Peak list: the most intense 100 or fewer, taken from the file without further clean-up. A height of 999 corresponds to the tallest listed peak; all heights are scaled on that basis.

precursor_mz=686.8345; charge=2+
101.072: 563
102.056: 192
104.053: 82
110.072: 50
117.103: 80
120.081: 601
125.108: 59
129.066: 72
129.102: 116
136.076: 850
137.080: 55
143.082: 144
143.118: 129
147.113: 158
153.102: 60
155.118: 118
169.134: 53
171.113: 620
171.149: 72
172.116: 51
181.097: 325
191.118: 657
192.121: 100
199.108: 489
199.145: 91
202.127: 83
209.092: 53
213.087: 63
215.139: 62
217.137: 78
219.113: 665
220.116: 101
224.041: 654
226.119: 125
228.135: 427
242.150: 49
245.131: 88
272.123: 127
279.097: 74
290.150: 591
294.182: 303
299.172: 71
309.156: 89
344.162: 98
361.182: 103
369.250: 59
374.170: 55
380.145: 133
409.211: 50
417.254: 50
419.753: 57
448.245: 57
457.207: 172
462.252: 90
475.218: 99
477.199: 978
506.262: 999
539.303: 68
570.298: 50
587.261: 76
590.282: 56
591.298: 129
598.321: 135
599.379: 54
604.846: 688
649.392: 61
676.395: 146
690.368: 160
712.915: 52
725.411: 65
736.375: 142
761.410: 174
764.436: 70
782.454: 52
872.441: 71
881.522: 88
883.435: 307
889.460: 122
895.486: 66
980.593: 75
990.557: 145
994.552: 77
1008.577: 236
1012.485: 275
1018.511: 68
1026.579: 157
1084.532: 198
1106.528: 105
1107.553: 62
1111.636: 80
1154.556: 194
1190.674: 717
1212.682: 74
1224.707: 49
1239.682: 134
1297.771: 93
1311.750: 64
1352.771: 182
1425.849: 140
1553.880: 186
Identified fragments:
147.113  y1 +K
294.182  y2 +F
409.211  y3 +D
506.262  y4 +P
736.375  y6 +MV
883.435  y7 +F
1012.485  y8 +E
1154.556  y10 +AA
219.113  b2 +AF
290.150  b3 +A
129.102  y1-H2O
191.118  a2
272.123  internal AAE
102.056  immonium E
104.053  immonium M
120.081  immonium F
192.121  a2 isotope
220.116  b2 isotope
First choice: AFAAEFMVPDFK
Confidence: 0.99
Formula: C66H93N13O17S
Share of listed intensity explained: 30%
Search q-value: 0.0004
Neutral mass: 1371.654 Da
Stretches of unproven order: A1-F2, M7-V8

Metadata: The sample comes from Bacillus subtilis subsp. subtilis str. 168. Sample details: strain: 168. The protease used was trypsin. Recorded on Q Exactive.